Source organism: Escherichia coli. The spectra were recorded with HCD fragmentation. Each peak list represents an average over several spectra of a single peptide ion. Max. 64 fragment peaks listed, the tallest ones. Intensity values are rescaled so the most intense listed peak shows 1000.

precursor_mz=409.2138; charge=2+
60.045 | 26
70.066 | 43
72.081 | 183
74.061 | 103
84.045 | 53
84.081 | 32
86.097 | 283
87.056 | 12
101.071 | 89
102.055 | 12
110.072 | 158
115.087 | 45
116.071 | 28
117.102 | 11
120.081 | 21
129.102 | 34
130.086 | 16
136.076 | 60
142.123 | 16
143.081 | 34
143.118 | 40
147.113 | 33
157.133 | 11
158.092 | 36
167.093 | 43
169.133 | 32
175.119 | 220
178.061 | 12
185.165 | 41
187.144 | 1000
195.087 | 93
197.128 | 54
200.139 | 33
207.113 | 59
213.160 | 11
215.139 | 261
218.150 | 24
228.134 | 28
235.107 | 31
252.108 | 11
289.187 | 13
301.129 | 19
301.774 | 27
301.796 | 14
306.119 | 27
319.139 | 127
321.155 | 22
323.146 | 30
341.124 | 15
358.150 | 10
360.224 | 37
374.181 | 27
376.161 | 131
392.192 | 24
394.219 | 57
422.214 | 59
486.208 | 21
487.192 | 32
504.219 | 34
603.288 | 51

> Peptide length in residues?
Residues: 7.

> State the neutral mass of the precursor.
Subtract 1.00728 from the m/z and multiply the result by 2: 816.413 Da.

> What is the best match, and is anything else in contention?
TLVQGHY
Posterior probability: 0.99

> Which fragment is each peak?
{"imm V": 72.081, "a1": 74.061, "imm Q-NH3": 84.045, "imm L/I": 86.097, "imm Q": 101.071, "imm H": 110.072, "imm Y": 136.076, "int GH-CO": 167.093, "int LV-CO": 185.165, "a2": 187.144, "int GH": 195.087, "b2-H2O": 197.128, "int VQ-CO": 200.139, "int LV": 213.160, "b2": 215.139, "int VQ": 228.134, "y2-H2O": 301.129, "y2": 319.139, "int QGH": 323.146, "y3-H2O": 358.150, "y3": 376.161, "int VQGH": 422.214, "y4-H2O": 486.208, "y4-NH3": 487.192, "y4": 504.219, "y5": 603.288}

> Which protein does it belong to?
Sensor protein RstB (rstB, P18392), residues 306 to 312.

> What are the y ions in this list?
y2, y3, y4 and y5.